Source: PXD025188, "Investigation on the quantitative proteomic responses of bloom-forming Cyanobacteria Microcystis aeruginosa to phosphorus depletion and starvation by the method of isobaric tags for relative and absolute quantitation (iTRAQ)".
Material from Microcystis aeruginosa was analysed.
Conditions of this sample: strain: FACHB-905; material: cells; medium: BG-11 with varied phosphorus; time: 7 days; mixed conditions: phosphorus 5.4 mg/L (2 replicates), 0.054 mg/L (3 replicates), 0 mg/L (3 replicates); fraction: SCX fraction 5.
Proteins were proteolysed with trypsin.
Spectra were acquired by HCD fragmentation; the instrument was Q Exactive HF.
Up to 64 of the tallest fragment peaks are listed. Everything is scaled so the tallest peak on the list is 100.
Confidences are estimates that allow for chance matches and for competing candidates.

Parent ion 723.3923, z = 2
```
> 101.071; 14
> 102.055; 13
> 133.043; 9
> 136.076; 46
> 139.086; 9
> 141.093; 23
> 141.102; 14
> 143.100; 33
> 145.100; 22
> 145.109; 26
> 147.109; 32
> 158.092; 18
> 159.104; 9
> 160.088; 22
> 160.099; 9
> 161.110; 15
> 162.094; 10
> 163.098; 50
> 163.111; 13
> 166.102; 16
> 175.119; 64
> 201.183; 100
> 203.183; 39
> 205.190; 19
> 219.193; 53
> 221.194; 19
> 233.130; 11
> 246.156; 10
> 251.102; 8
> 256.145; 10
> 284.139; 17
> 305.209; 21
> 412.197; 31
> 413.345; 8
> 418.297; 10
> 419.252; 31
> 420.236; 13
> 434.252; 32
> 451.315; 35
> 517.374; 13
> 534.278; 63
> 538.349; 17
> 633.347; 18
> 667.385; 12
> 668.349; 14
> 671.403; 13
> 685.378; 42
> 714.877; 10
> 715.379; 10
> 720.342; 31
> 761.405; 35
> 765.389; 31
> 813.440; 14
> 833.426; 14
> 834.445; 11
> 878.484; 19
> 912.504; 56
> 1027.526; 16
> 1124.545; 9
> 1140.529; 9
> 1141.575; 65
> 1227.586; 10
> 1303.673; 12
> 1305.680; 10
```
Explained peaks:
175.119: y1 +R
685.378: y5
813.440: y6 +Q
912.504: y7 +V
1027.526: y8 +D
419.252: b1 +(+304.21)-N
534.278: b2 +D
633.347: b3 +V
761.405: b4 +Q
158.092: y1-17
668.349: y5-17
714.877: p-17^2+
412.197: int(QPW)
101.071: imm Q
305.209: intact tag
715.379: p-17^2+ M+1
Suggested sequence: (+304.21)-NDVQPWQVR
Estimated probability: 99%
Calculated monoisotopic mass: 1444.7730 Da
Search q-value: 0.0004
Source protein: Photosystem II CP43 reaction center protein (psbC, B0JR68)
Order not shown by the fragments: P5-V8